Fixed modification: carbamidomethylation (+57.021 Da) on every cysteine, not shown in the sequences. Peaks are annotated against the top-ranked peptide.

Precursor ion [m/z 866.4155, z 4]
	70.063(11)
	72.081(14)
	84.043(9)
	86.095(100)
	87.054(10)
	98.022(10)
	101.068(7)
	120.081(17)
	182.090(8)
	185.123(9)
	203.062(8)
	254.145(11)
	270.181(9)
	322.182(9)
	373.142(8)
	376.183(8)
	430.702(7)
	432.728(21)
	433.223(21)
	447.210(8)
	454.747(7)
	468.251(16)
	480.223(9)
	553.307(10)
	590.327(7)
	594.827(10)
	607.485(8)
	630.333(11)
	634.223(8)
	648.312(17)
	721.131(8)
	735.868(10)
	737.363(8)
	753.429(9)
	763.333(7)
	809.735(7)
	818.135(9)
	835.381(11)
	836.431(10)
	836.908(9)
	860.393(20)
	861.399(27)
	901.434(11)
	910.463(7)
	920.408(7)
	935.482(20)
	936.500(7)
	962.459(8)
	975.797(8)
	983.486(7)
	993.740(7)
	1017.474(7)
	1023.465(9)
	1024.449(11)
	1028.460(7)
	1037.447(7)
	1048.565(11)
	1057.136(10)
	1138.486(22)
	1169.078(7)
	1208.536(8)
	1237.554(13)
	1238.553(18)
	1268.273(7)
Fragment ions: 86.095 = immonium L/I, 1138.486 = y8, 432.728 = b9^2, 860.393 = y6, 935.482 = b10, 1238.553 = y9 iso1, 120.081 = immonium F, 648.312 = y4, 468.251 = b10^2, 72.081 = immonium V, 1237.554 = y9, 630.333 = b14-H2O^2, 70.063 = immonium P, 1048.565 = b11, 836.431 = b18-H2O^2, 594.827 = b13-H2O^2, 553.307 = b12^2, 87.054 = a2, 836.908 = b18-NH3^2, 1023.465 = y7, 84.043 = immonium E-H2O, 322.182 = y2, 480.223 = b5, 763.333 = y5, 910.463 = b19-NH3^2, 983.486 = b20-H2O^2, 430.702 = y6^2
Plausible peptides:
* GGHEVASILAIGTANPSNFFNQVDYPDYYFR, 90%
PTMs: none
Elemental formula: C159H224N40O48
Precursor mass error: +0.4 ppm
Matched intensity: 56%
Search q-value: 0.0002
Protein match: Stilbene synthase 1 (STS1, A0A1B2LQS7)
Residues: 18-48
Residues the ladder does not order: G1-V5, A6-L9, T13-Q22, F30-R31

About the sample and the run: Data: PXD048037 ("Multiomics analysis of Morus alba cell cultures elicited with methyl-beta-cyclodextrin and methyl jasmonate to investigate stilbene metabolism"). Species of origin: Morus alba. Experimental condition: material: suspension culture cells; extract: total protein, phenol extraction, tryptic digest. The sample was digested using trypsin. The mass spectrometer used was 6550 iFunnel Q-TOF LC/MS, with CID as the fragmentation method.